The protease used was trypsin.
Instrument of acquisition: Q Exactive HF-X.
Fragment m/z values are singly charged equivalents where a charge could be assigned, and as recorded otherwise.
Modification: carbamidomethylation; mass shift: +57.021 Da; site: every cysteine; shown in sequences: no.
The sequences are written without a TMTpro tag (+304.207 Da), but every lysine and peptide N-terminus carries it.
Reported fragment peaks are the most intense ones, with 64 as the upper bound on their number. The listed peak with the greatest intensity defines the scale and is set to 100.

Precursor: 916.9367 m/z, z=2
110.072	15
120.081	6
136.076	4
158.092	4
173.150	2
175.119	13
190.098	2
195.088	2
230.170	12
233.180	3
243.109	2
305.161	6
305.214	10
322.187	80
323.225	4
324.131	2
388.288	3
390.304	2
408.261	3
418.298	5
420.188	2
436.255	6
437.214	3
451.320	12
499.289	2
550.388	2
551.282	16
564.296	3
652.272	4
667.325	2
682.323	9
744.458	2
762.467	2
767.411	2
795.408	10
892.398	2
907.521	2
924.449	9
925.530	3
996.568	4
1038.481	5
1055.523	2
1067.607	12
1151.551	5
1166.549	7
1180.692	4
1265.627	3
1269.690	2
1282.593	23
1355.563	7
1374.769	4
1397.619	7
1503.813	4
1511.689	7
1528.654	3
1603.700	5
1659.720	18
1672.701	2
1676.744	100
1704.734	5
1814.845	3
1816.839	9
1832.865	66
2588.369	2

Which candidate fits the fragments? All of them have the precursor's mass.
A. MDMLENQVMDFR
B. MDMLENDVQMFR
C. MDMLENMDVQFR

It's A: MDMLENQVMDFR.

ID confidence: 0.99
Peak labels: 322.187 [y2], 1832.865 [precursor], 1282.593 [y10], 551.282 [b2], 175.119 [y1], 795.408 [b4], 305.214 [intact tag], 682.323 [b3], 924.449 [b5], 1166.549 [b7], 1397.619 [y11], 1511.689 [b10], 120.081 [Imm-F], 436.255 [b1], 305.161 [y2-NH3], 1151.551 [y9], 158.092 [y1-NH3], 408.261 [a1], 437.214 [y3], 1265.627 [b8], 892.398 [y7-NH3], 667.325 [y5], 420.188 [y3-NH3], 767.411 [a4]